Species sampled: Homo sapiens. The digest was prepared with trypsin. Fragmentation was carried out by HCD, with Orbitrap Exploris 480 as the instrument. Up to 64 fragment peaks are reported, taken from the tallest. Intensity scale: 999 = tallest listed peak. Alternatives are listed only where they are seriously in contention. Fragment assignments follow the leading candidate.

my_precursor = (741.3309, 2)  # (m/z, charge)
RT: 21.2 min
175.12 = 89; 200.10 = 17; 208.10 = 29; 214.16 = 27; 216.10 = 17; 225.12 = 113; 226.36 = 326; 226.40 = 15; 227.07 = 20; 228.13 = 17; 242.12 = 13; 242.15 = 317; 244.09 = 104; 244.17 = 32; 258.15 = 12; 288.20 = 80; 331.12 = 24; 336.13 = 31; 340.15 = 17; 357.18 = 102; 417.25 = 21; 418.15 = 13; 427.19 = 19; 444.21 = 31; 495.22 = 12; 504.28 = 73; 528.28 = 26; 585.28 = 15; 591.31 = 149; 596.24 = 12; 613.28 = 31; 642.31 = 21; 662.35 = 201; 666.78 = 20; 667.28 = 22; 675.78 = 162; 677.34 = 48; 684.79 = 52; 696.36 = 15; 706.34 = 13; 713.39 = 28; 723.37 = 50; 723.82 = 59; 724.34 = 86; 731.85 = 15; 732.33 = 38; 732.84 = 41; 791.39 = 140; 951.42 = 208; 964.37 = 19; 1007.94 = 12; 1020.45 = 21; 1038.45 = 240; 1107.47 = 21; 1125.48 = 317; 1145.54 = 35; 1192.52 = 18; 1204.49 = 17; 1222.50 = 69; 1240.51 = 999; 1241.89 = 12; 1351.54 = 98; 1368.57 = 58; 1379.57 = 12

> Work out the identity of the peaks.
1240.51 y11, 1125.48 y10, 242.15 b2, 1038.45 y9, 951.42 y8, 662.35 y6, 675.78 y12-H2O 2+, 591.31 y5, 791.39 y7, 225.12 b2-NH3, 244.09 int(QD), 357.18 b3, 1351.54 y12-NH3, 175.12 y1, 288.20 y2, 504.28 y4, 1222.50 y11-H2O, 1368.57 y12, 684.79 y12 2+, 444.21 b4, 214.16 a2, 331.12 int(QDS), 1020.45 y9-H2O, 1107.47 y10-H2O, 417.25 y3, 340.15 b3-NH3, 216.10 int(QD-CO), 418.15 int(QDSS)

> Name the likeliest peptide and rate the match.
* IQDSSC(+57.02)EASSELR | near certain

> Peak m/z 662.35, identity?
The ion y6 accounts for m/z 662.35: the last 6 residues (ASSELR), charge 1+.